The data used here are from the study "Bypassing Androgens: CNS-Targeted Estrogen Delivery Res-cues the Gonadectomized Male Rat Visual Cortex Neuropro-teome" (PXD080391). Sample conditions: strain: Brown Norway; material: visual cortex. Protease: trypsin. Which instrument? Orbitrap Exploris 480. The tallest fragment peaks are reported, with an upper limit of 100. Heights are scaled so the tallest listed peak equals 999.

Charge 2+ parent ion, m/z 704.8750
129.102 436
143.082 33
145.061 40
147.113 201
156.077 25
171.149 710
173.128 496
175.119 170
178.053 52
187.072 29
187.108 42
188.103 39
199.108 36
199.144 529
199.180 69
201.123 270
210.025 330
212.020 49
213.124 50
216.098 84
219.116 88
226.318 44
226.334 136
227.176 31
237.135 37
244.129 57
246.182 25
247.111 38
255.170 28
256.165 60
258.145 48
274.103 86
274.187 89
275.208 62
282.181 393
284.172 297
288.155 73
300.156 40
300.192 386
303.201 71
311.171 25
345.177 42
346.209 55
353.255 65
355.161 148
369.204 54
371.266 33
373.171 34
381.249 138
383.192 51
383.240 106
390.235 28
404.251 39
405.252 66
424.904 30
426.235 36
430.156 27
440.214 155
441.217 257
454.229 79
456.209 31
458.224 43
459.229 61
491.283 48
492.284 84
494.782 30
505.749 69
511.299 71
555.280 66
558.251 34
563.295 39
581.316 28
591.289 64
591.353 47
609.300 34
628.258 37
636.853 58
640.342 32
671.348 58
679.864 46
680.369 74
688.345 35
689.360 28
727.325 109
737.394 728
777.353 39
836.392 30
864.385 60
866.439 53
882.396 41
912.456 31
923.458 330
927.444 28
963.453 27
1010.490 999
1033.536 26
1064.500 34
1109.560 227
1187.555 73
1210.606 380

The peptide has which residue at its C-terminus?
That is lysine (K).

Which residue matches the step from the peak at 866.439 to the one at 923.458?
The gap comes to 57.019. The residue that fits is glycine (G), residue mass 57.021.

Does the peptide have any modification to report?
The answer is no.

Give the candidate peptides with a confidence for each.
1. VVTVSGEPEQVHK: 99%

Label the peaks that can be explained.
129.10	y1-H2O+
145.06	int SG
147.11	y1+
171.15	a2+
173.13	int VT-CO
187.07	int GE
187.11	int VS
199.14	b2+
201.12	int VT
237.14	int VH
244.13	int VSG
274.10	int SGE
282.18	b3-H2O+
284.17	y2+
288.16	int TVS
300.19	b3+
345.18	int TVSG
355.16	int PEQ
369.20	y6++
373.17	int VSGE
381.25	b4-H2O+
383.24	y3+
454.23	int PEQV
505.75	y9++
511.30	y4+
555.28	y10++
591.29	int PEQVH
640.34	y5+
737.39	y6+
866.44	y7+
923.46	y8+
1010.49	y9+
1109.56	y10+
1210.61	y11+

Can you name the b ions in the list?
b2 and b3.

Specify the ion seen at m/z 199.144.
m/z 199.144: b2+, the first 2 residues (VV), charge 1+.